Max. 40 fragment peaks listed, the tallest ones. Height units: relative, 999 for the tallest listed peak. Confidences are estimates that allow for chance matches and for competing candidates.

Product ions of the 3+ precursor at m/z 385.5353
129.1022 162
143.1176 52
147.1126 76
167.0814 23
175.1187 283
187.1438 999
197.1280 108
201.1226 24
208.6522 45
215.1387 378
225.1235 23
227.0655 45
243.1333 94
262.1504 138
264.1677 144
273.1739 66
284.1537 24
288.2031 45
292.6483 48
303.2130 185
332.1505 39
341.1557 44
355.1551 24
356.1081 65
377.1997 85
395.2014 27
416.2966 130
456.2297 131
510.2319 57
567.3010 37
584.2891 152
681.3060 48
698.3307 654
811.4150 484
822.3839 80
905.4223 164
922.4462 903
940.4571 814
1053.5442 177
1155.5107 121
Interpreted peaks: 175.1187 (y1), 187.1438 (a2), 197.1280 (b2-H2O), 215.1387 (b2), 225.1235 (LE-H2O internal), 243.1333 (LE internal), 262.1504 (y2), 292.6483 (y4++), 341.1557 (y5-NH3++), 456.2297 (y3), 584.2891 (y4), 681.3060 (y5-NH3), 698.3307 (y5), 811.4150 (y6), 922.4462 (y7-H2O), 940.4571 (y7), 1053.5442 (y8)
Best candidate: TLELNQH[Carbamidomethyl]SR
Conf.: 90%
Competing matches: none close
Modifications: carbamidomethylation on H7 | Molecular formula: C47H79N17O17 | Share of listed intensity explained: 76% | Cleavages seen: 8 of 8 | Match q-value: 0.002 | Source protein: Acetyl-CoA carboxylase 1 (Acaca, Q5SWU9) | Observed mass: 1153.584 Da | Order not shown by the fragments: none

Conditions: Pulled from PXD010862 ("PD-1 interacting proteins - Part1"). Material from Mus musculus was analysed. The sample: material: CD4+ effector T cells; extract: Strep-Tactin affinity purification of PD-1 complexes. The protease used was trypsin. Measured on Orbitrap Fusion Lumos. Note that fragments of known charge are reported as if singly charged.